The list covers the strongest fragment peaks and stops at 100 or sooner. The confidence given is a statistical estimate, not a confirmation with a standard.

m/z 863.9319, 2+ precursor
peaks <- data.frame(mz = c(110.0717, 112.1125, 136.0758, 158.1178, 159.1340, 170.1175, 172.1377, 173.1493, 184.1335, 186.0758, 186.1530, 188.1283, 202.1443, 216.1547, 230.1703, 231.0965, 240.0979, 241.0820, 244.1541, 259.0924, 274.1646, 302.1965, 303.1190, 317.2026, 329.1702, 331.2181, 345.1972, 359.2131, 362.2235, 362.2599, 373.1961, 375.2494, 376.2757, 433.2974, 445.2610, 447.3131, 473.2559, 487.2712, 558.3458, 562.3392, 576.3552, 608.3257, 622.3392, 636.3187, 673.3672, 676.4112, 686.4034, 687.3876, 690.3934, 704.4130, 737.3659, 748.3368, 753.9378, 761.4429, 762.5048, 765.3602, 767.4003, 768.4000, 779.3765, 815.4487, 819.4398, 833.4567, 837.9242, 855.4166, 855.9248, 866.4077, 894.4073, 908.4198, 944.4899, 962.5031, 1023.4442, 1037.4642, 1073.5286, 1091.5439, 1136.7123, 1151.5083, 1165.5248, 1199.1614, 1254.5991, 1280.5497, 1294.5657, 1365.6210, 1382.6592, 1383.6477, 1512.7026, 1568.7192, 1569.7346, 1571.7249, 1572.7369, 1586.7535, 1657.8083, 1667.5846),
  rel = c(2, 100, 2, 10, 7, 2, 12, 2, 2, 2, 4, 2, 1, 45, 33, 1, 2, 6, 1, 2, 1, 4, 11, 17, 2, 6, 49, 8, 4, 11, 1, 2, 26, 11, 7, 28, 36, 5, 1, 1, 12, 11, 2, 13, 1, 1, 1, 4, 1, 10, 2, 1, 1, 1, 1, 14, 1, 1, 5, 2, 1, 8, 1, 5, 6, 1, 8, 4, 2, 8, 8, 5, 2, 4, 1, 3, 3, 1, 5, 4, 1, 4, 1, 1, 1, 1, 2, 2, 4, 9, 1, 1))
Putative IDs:
1) (+229.16)-EQYEEEQEGK(+229.16) 90%
Precursor error: +1.7 ppm
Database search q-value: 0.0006
Stretches of unproven order: Y3-E4
Peak annotations:
136.0758: Imm-Y
230.1703: tag ion
331.2181: a1
359.2131: b1
376.2757: y1
433.2974: y2
487.2712: b2
562.3392: y3
622.3392: a3
673.3672: y4-17
690.3934: y4
779.3765: b4
819.4398: y5
855.4166: precursor-17^2+
855.9248: precursor-17^2+ iso1
908.4198: b5
1037.4642: b6
1165.5248: b7
1294.5657: b8

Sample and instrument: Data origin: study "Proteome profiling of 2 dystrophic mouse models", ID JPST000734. The analysed material came from Mus musculus. Protease used: trypsin. MS2 spectra: HCD, acquired on Q Exactive.